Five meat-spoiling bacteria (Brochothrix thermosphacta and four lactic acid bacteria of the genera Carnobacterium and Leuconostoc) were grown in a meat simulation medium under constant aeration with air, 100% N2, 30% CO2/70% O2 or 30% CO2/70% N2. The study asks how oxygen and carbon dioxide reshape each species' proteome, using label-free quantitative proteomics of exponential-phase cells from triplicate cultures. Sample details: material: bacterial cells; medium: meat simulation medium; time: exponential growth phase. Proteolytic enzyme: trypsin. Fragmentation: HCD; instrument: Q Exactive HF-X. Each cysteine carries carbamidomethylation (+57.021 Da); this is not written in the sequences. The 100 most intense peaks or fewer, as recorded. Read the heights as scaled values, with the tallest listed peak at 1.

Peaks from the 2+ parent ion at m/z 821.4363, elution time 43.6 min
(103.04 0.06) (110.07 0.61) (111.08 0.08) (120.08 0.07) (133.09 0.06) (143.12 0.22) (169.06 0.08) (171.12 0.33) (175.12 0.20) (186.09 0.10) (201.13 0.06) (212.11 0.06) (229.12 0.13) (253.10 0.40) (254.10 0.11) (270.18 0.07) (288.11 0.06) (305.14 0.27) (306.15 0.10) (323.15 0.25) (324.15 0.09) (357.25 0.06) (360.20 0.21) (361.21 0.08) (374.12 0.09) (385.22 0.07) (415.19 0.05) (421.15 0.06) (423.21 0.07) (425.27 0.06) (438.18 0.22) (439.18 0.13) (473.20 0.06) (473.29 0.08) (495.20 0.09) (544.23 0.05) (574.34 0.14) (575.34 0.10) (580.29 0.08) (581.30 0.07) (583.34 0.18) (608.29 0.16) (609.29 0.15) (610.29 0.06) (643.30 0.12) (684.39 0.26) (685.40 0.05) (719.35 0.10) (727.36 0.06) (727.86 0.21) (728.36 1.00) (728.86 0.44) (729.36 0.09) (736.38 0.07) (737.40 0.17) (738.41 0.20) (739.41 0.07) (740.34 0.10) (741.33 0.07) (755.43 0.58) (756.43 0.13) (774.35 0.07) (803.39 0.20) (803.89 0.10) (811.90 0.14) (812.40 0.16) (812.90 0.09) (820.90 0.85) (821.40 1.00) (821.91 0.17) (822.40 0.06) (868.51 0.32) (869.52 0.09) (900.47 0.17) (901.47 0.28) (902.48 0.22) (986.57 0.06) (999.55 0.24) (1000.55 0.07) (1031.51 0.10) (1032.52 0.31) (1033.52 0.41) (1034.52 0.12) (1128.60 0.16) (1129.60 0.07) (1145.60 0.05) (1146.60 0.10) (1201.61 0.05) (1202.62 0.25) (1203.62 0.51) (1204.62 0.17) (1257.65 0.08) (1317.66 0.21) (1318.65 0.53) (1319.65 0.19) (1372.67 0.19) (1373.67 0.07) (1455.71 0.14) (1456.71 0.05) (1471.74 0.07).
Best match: AVVDEEMIATGTHIR
Reliability: 90%
Precursor error: +23.6 ppm
From protein: Thioesterase (CKN69_10420, A0A2R8A0F6)
Location: 94-108
Order not shown by the fragments: A1-V2, G11-T12, H13-I14
Assigned peaks:
  110.07 imm H
  755.43 y7
  171.12 b2
  868.51 y8
  684.39 y6
  999.55 y9
  143.12 a2
  727.86 y13-NH3^2+
  175.12 y1
  738.41 y7-NH3
  1372.67 y12
  583.34 y5
  1128.60 y10
  756.43 y7 13C
  643.30 b6
  374.12 internal-DEE
  869.52 y8 13C
  1257.65 y11
  111.08 imm H 13C
  774.35 b7
  736.38 y13^2+
  385.22 b4
  739.41 y7-NH3 13C
  270.18 b3
  1000.55 y9 13C
  1373.67 y12 13C
  1129.60 y10 13C
  1471.74 y13
  727.36 y13-H2O^2+
  473.20 internal-VDEE
  425.27 y3
  685.40 y6 13C
Probably co-isolated: GQHDGLMYYTIGQR (2+), giving b2 186.09, b3 323.15, y3 360.20, b4 438.18, y4 473.29, b5 495.20, y5 574.34, b6 608.29, y6 737.40, y7 900.47, y8 1031.51, y10 1201.61